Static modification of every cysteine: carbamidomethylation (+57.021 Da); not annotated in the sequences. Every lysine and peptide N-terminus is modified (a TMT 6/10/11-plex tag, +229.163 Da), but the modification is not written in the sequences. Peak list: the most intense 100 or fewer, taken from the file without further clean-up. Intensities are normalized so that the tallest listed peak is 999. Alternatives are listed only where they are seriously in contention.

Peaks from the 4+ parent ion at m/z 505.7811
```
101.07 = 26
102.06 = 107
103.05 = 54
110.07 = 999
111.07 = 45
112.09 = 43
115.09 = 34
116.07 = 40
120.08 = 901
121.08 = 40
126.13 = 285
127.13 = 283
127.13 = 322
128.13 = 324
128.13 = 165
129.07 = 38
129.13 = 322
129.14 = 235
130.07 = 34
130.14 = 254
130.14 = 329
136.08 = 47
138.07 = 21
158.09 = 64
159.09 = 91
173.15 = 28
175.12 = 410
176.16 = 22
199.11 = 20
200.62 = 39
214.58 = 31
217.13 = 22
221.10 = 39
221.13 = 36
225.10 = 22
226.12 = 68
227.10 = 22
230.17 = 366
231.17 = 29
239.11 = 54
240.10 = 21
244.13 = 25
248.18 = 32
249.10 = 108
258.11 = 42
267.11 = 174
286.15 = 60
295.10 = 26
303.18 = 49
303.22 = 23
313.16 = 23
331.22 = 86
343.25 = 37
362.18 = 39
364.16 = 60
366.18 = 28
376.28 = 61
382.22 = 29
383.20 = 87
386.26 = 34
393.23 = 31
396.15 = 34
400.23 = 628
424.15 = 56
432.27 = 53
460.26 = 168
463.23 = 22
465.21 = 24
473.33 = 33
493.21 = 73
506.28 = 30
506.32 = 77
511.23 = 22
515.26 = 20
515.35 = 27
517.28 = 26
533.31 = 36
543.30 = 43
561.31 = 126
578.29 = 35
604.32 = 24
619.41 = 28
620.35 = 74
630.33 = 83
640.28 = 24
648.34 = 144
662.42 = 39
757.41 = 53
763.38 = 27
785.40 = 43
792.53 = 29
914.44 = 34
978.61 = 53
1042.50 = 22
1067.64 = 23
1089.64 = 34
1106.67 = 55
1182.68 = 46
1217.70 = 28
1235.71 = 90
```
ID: TETSHEQWLFKR [almost certain]
Modifications: only the fixed ones | Mass error: +0.5 ppm | Matched intensity: 75% | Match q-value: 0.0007 | Taxon: Homo sapiens | Order not shown by the fragments: L9-K11
Matched peaks:
m/z 175.12: y1 +R
m/z 792.53: y4 +LFK
m/z 978.61: y5 +W
m/z 1106.67: y6 +Q
m/z 1235.71: y7 +E
m/z 331.22: b1 +T
m/z 460.26: b2 +E
m/z 561.31: b3 +T
m/z 648.34: b4 +S
m/z 785.40: b5 +H
m/z 914.44: b6 +E
m/z 1042.50: b7 +Q
m/z 158.09: y1-17
m/z 515.35: y2-17
m/z 662.42: y3-17
m/z 1089.64: y6-17
m/z 1217.70: y7-18
m/z 543.30: b3-18
m/z 630.33: b4-18
m/z 303.22: a1
m/z 432.27: a2
m/z 533.31: a3
m/z 620.35: a4
m/z 757.41: a5
m/z 225.10: internal SH
m/z 239.11: internal HE-28
m/z 240.10: internal EQ-18
m/z 249.10: internal HE-18
m/z 258.11: internal EQ
m/z 267.11: internal HE
m/z 101.07: Imm-Q
m/z 102.06: Imm-E
m/z 110.07: Imm-H
m/z 112.09: Imm-R-17
m/z 120.08: Imm-F
m/z 159.09: Imm-W
m/z 230.17: whole tag
m/z 126.13: tag reporter
m/z 127.13: tag reporter
m/z 127.13: tag reporter
m/z 128.13: tag reporter
m/z 128.13: tag reporter
m/z 129.13: tag reporter
m/z 129.14: tag reporter
m/z 130.14: tag reporter
m/z 130.14: tag reporter
m/z 111.07: Imm-H+i
m/z 121.08: Imm-F+i
m/z 231.17: whole tag+i

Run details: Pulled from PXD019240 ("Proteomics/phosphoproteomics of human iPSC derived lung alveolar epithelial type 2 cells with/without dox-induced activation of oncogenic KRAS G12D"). Species of origin: Homo sapiens. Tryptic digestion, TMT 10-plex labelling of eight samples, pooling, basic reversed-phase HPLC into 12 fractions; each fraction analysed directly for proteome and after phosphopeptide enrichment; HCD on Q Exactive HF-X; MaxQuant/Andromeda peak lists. Sample details: strain: iPSC line with NKX2-1 GFP and SFTPC tdTomato reporters; material: iPSC-derived alveolar epithelial type 2 cells; genotype: doxycycline-inducible KRAS G12D in AAVS1; extract: whole proteome; tmt mix: doxycycline vs vehicle. Digestion protease: trypsin. Instrument for these spectra: Q Exactive HF-X. The peak lists were processed by MaxQuant, which moves fragments of known charge to their 1+ m/z.